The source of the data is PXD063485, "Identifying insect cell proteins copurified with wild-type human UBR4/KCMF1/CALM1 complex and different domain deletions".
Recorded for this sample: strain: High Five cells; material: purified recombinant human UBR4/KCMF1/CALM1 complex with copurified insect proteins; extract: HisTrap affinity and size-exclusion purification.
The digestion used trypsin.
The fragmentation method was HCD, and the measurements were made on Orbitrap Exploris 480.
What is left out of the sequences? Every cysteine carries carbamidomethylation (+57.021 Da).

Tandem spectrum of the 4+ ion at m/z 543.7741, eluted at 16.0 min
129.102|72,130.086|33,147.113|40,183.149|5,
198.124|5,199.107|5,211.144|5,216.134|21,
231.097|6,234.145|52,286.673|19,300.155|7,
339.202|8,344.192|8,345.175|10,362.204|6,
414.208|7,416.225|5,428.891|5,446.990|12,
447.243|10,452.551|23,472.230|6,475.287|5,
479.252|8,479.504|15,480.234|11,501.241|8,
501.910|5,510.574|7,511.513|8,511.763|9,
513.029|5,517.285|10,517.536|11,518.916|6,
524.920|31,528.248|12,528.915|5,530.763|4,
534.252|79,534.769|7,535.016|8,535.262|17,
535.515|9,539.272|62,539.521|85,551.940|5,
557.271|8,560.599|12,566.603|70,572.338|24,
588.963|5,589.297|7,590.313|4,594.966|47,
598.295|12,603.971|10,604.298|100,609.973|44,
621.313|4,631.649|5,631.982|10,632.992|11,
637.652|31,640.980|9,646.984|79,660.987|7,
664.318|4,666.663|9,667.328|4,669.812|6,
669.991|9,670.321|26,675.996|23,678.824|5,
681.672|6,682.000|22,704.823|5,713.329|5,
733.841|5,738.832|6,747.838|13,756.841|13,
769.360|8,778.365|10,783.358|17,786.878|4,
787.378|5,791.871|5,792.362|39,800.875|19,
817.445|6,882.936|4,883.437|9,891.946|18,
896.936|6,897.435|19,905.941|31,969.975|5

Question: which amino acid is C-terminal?
Lysine [K].

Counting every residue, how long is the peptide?
A total of 18 residues.

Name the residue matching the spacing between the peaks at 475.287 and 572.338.
A difference of 97.051 is observed; it matches proline (P), residue mass 97.053.

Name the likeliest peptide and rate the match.
EEEQRRQQRDSSAPLQSK (99%)

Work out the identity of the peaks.
147.113 y1, 234.145 y2, 362.204 y3, 475.287 y4, 572.338 y5, 286.673 y5(2+), 817.445 y8, 446.990 y15(4+), 479.252 y16(4+), 511.513 y17(4+), 414.208 b9(3+), 452.551 b10(3+), 510.574 b12(3+), 800.875 b13(2+), 534.252 b13(3+), 566.603 b14(3+), 905.941 b15(2+), 604.298 b15(3+), 969.975 b16(2+), 646.984 b16(3+), 675.996 b17(3+), 129.102 y1-H2O, 130.086 y1-NH3, 216.134 y2-H2O, 344.192 y3-H2O, 345.175 y3-NH3, 669.812 b10-NH3(2+), 713.329 b11-NH3(2+), 756.841 b12-NH3(2+), 791.871 b13-H2O(2+), 792.362 b13-NH3(2+), 896.936 b15-H2O(2+), 897.435 b15-NH3(2+), 231.097 a2, 539.272 precursor-H2O(4+), 539.521 precursor-NH3(4+), 183.149 PL-CO internal, 211.144 PL internal, 339.202 PLQ internal, 447.243 y15(4+) iso1, 479.504 y16(4+) iso1, 511.763 y17(4+) iso1